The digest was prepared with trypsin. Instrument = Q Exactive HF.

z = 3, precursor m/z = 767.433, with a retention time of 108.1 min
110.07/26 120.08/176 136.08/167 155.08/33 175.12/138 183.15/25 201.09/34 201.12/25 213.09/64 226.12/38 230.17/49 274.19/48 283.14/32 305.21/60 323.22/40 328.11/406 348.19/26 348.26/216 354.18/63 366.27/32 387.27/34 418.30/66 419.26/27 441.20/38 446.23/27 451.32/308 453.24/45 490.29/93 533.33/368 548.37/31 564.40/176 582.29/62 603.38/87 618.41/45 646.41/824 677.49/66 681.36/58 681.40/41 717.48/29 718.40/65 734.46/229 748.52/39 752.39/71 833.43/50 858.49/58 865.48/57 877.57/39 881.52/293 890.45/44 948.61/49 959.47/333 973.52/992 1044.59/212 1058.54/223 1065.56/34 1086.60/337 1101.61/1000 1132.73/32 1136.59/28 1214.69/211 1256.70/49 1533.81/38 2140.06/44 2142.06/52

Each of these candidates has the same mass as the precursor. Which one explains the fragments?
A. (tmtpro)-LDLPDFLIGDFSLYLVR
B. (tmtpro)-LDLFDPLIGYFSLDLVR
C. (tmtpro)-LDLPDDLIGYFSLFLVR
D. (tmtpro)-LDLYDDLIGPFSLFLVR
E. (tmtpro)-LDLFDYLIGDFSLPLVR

Choice C, (tmtpro)-LDLPDDLIGYFSLFLVR. Matched b and y ions by option: 7 for A, 6 for B, 15 for C, 8 for D and 6 for E.

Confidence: secure, 99%
What each peak is: 175.12 [y(1)] | 274.19 [y(2)] | 387.27 [y(3)] | 734.46 [y(6)] | 881.52 [y(7)] | 1044.59 [y(8)] | 1101.61 [y(9)] | 1214.69 [y(10)] | 418.30 [b(1)] | 533.33 [b(2)] | 646.41 [b(3)] | 858.49 [b(5)] | 973.52 [b(6)] | 1086.60 [b(7)] | 1256.70 [b(9)] | 618.41 [a(3)] | 201.12 [internal SL] | 213.09 [internal PD] | 328.11 [internal PDD] | 348.19 [internal FSL] | 441.20 [internal DLPD] | 120.08 [F immonium] | 136.08 [Y immonium] | 305.21 [tag ion]